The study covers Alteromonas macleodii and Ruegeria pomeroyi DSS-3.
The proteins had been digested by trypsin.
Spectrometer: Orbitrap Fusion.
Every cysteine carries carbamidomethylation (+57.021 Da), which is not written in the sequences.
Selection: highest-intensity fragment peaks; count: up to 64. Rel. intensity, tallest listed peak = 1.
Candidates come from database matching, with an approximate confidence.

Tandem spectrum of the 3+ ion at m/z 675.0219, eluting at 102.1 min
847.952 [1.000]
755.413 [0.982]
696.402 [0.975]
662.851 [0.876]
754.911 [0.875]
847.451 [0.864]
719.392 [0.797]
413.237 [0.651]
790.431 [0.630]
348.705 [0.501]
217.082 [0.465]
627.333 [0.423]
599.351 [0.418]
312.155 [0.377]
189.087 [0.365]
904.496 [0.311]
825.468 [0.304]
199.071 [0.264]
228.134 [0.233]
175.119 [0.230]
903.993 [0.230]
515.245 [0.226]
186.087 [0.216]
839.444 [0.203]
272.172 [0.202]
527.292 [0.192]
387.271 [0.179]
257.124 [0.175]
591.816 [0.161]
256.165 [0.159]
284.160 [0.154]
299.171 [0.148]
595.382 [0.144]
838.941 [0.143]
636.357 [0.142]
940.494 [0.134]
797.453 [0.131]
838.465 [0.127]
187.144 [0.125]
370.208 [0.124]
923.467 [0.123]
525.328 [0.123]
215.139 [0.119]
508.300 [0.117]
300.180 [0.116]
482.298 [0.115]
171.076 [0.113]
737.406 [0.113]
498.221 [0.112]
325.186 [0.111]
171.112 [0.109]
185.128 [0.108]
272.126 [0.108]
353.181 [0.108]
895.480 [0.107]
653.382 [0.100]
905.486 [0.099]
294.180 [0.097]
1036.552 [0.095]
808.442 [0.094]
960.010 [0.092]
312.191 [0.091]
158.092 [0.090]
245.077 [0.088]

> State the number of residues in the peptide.
A total of 20 residues.

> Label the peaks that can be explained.
y(1) 175.12; y(2) 272.17; y(4) 525.33; y(6) 653.38; y(8) 825.47; y(8)²⁺ 413.24; y(9) 940.49; y(10)²⁺ 527.29; y(11)²⁺ 591.82; y(12)²⁺ 627.33; y(13)²⁺ 662.85; y(14)²⁺ 719.39; y(15)²⁺ 754.91; y(16)²⁺ 790.43; y(17)²⁺ 847.45; y(18)²⁺ 903.99; b(2) 217.08; b(5) 515.25; y(1)-NH3 158.09; y(4)-NH3 508.30; y(6)-NH3 636.36; y(7)-NH3 737.41; y(8)-NH3 808.44; y(9)-NH3 923.47; y(10)-NH3 1036.55; y(17)-NH3²⁺ 838.94; y(18)-NH3²⁺ 895.48; b(2)-H2O 199.07; b(3)-H2O 312.16; b(5)-NH3 498.22; a(2) 189.09; int AL 185.13; int NA 186.09; int TL-CO 187.14; int TL 215.14; int LN 228.13; int AAL 256.17; int NAA 257.12; int AAE 272.13; int LNA 299.17; int LNAA 370.21; y(15)²⁺ isotope 755.41; y(17)-NH3²⁺ isotope 839.44; y(17)²⁺ isotope 847.95; y(18)²⁺ isotope 904.50

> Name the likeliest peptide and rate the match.
DTLNAALAAELDATGAPRPR, almost certain
Probably co-isolated: LPTLGIAGDEDGSTPPDLVR [z=3] - b(3) 312.19; y(3) 387.27; b(5) 482.30; b(6) 595.38; y(5) 599.35; y(6) 696.40; y(7) 797.45; b(9) 838.47